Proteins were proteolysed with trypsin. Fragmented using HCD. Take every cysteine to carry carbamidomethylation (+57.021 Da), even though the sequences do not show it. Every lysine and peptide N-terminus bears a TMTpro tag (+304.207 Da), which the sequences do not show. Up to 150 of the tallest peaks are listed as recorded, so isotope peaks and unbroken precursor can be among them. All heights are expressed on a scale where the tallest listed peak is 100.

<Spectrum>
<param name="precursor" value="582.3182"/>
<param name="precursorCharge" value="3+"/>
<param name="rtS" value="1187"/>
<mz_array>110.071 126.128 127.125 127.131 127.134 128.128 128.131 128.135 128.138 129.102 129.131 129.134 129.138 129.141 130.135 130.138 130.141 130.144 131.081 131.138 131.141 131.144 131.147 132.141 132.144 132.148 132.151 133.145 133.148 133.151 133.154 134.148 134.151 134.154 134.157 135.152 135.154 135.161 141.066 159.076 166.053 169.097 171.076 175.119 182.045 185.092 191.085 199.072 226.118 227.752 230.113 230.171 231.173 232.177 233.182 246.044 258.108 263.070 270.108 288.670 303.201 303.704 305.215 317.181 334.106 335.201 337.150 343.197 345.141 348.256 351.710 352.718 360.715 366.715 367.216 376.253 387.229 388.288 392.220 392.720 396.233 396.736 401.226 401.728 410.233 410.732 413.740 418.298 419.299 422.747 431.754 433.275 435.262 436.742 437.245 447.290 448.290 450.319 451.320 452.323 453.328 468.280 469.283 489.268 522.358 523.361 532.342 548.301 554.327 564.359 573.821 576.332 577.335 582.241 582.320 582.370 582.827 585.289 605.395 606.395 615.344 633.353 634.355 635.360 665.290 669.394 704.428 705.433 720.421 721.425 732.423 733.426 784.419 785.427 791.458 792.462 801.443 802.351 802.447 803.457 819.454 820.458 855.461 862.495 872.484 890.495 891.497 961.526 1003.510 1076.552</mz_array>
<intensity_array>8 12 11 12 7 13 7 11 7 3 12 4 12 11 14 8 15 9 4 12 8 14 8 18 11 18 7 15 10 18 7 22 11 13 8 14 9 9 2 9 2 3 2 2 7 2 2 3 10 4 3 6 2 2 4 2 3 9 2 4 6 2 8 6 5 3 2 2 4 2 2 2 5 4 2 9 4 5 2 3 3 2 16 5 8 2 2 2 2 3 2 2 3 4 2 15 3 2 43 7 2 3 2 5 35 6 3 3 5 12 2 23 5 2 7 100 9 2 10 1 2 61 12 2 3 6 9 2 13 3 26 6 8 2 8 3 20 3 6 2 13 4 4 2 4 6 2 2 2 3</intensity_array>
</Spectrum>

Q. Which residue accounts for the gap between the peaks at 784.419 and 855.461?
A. The two peaks differ by 71.042; this matches alanine (A), residue mass 71.037.

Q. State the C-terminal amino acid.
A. Residue: lysine (K).

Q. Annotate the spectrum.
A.
126.128 → reporter
127.125 → reporter
127.131 → reporter
127.134 → reporter
128.128 → reporter
128.131 → reporter
128.135 → reporter
128.138 → reporter
129.131 → reporter
129.134 → reporter
129.138 → reporter
129.141 → reporter
130.135 → reporter
130.138 → reporter
130.141 → reporter
130.144 → reporter
131.081 → internal SA-CO
131.138 → reporter
131.141 → reporter
131.144 → reporter
131.147 → reporter
132.141 → reporter
132.144 → reporter
132.148 → reporter
132.151 → reporter
133.145 → reporter
133.148 → reporter
133.151 → reporter
133.154 → reporter
134.148 → reporter
134.151 → reporter
134.154 → reporter
134.157 → reporter
135.152 → reporter
135.154 → reporter
135.161 → reporter
141.066 → internal SA-H2O
159.076 → internal SA
230.113 → internal SAA
258.108 → internal AEG
263.070 → internal DM(+15.99)
303.201 → y3-CH4SO(2+)
303.704 → y3-CH4SO(2+) M+1
305.215 → tag ion
334.106 → internal ADM(+15.99)
335.201 → y3(2+)
345.141 → internal SAAD
348.256 → a1
376.253 → b1
419.299 → a2
447.290 → b2
448.290 → b2 M+1
451.320 → y1
452.323 → y1 M+1
453.328 → y1 M+2
522.358 → y2
523.361 → y2 M+1
576.332 → b3
577.335 → b3 M+1
582.320 → precursor(3+)
605.395 → y3-CH4SO
606.395 → y3-CH4SO M+1
615.344 → b4-H2O
633.353 → b4
634.355 → b4 M+1
635.360 → b4 M+2
669.394 → y3
704.428 → a5
705.433 → a5 M+1
720.421 → y4-CH4SO
721.425 → y4-CH4SO M+1
732.423 → b5
733.426 → b5 M+1
784.419 → y4
785.427 → y4 M+1
791.458 → a6
792.462 → a6 M+1
801.443 → b6-H2O
802.447 → b6-H2O M+1
803.457 → b6-H2O M+2
819.454 → b6
820.458 → b6 M+1
855.461 → y5
862.495 → a7
872.484 → b7-H2O
890.495 → b7
891.497 → b7 M+1
961.526 → b8
1076.552 → b9

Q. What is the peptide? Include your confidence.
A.
- AAEGVSAADM(+15.99)AK | 0.99